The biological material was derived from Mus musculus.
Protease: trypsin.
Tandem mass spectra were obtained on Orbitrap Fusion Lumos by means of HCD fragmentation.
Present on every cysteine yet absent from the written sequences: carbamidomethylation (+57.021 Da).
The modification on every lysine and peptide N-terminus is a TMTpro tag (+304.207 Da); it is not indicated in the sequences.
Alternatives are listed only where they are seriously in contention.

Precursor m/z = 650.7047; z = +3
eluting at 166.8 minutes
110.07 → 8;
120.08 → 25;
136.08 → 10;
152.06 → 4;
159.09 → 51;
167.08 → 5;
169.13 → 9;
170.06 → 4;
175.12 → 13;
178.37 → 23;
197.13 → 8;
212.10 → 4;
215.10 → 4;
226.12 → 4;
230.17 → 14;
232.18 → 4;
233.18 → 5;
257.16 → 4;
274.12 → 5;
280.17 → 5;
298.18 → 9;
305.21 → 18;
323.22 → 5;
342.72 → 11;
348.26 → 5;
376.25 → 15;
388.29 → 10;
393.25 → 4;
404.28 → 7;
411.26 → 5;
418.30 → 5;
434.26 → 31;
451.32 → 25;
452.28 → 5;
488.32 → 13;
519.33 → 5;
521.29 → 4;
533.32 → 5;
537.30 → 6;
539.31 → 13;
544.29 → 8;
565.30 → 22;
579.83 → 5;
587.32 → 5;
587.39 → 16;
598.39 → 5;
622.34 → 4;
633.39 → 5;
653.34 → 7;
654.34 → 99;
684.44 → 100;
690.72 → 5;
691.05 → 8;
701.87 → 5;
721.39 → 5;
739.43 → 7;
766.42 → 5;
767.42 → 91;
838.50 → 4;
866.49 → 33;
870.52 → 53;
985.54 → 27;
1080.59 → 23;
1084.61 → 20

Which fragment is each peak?
y1 at 175.12; y4 at 488.32; y5 at 587.39; y6 at 684.44; y6^2+ at 342.72; y7 at 870.52; y8 at 985.54; y9 at 1084.61; b1 at 376.25; b2 at 539.31; b3 at 654.34; b4 at 767.42; b5 at 866.49; b7 at 1080.59; y2-17 at 257.16; a1 at 348.26; a4 at 739.43; a5 at 838.50; int. PV-28 at 169.13; int. PV at 197.13; int. VD at 215.10; int. PVT-18 at 280.17; int. PVT at 298.18; int. PVTL at 411.26; imm. Y at 136.08; imm. W at 159.09; whole tag at 305.21

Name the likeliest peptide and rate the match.
- AYDLVVDWPVTLVR (confidence 0.99)

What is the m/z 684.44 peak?
The ion y6 gives the peak at m/z 684.44; it corresponds to the last 6 residues (PVTLVR), charge 1+.

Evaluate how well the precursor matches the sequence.
The expected m/z is 650.7055, making the error -1.2 ppm.

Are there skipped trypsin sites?
No.